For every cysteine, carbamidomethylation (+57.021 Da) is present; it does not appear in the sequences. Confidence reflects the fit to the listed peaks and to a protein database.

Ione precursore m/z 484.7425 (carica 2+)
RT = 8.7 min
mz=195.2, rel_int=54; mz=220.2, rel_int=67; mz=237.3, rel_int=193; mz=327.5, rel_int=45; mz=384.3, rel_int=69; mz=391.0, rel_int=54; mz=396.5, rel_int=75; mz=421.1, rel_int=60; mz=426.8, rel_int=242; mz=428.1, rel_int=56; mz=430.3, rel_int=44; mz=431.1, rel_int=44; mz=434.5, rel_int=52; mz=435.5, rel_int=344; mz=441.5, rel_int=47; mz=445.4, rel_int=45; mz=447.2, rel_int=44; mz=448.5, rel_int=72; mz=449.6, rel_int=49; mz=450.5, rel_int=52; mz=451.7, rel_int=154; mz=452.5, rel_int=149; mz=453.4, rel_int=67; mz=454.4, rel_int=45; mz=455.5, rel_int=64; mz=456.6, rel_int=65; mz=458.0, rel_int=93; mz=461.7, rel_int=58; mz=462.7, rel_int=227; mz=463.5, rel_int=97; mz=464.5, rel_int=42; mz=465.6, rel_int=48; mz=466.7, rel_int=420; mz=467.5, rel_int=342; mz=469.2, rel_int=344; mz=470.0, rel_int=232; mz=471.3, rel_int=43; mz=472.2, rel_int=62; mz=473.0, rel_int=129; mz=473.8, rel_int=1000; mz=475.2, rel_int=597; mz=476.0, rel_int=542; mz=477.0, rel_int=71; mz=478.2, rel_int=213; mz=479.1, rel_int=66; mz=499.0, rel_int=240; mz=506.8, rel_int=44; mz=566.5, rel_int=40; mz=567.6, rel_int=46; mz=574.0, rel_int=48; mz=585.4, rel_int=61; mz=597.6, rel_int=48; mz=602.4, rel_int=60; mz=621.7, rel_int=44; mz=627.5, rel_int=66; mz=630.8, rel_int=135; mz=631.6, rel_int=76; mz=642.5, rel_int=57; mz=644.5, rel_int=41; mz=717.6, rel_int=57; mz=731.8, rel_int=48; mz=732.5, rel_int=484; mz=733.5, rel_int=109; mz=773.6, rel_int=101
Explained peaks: 585.4 (y5+), 732.5 (y6+), 435.5 (y7++), 237.3 (b2+), 384.3 (b3+), 733.5 (y6+ isotope)
ID: VHFEESSK(+6.02), probability 0.98
Modified residues: a heavy SILAC label on K8
Calculated mass: 967.4706 Da
Matched intensity: 15%
Bonds covered: 3 of 7
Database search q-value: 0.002
Protein match: X-ray repair cross-complementing protein 6 (XRCC6, P12956)
Neutral mass: 967.470 Da
Order not shown by the fragments: E4-K8

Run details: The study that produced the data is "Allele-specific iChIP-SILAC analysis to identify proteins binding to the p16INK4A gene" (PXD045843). The sample is from Homo sapiens. The sample: strain: HCT116; material: cells; treatment: anti-FLAG immunoprecipitation (iChIP of p16INK4A locus). Proteins were digested with trypsin. Acquired on LTQ Orbitrap Velos with CID. Low-resolution MS/MS; allow 0.5 m/z on fragment masses.